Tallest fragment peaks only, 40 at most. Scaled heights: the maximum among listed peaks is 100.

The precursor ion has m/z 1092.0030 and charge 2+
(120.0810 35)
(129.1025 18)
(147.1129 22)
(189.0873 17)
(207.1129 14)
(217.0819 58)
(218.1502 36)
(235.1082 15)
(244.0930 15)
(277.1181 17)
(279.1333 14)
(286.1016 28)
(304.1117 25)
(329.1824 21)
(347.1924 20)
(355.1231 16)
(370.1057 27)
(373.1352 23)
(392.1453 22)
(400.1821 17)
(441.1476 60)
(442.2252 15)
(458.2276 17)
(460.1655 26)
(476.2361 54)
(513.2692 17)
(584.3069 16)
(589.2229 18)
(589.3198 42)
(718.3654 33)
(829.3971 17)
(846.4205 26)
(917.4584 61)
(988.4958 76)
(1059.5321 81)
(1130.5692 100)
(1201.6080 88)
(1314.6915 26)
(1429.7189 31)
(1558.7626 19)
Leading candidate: SESSSFEDLAAAAAQEIEEAK 0.99
Modified residues: none; Error: +0.0 ppm; Explained intensity: 85%; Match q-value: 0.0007; Order taken from the database: S1-E2, S4-F6
Peaks accounted for: [(120.0810, "Imm-F"), (129.1025, "y1-H2O+"), (147.1129, "y1+"), (189.0873, "a2+"), (207.1129, "int. SF-CO"), (217.0819, "b2+"), (218.1502, "y2+"), (235.1082, "int. SF"), (277.1181, "int. FE"), (286.1016, "b3-H2O+"), (304.1117, "b3+"), (329.1824, "y3-H2O+"), (347.1924, "y3+"), (373.1352, "b4-H2O+"), (392.1453, "int. FED"), (400.1821, "int. AAQE"), (458.2276, "y4-H2O+"), (460.1655, "b5-H2O+"), (476.2361, "y4+"), (589.3198, "y5+"), (718.3654, "y6+"), (829.3971, "y7-NH3+"), (846.4205, "y7+"), (917.4584, "y8+"), (988.4958, "y9+"), (1059.5321, "y10+"), (1130.5692, "y11+"), (1201.6080, "y12+"), (1314.6915, "y13+"), (1429.7189, "y14+"), (1558.7626, "y15+")]

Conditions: Organisms in this study: Spodoptera frugiperda and Trichoplusia ni. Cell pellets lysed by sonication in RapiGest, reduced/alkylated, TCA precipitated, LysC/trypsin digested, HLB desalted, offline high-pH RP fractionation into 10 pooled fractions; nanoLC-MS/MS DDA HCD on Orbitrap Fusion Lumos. Sample conditions: strain: Sf21; material: cells; extract: tryptic peptides, high pH reversed-phase prefractionated; method: MaxQuant Andromeda peak list, HCD FTMS. Enzyme used for proteolysis: trypsin. Fragment m/z values are singly charged equivalents where a charge could be assigned, and as recorded otherwise.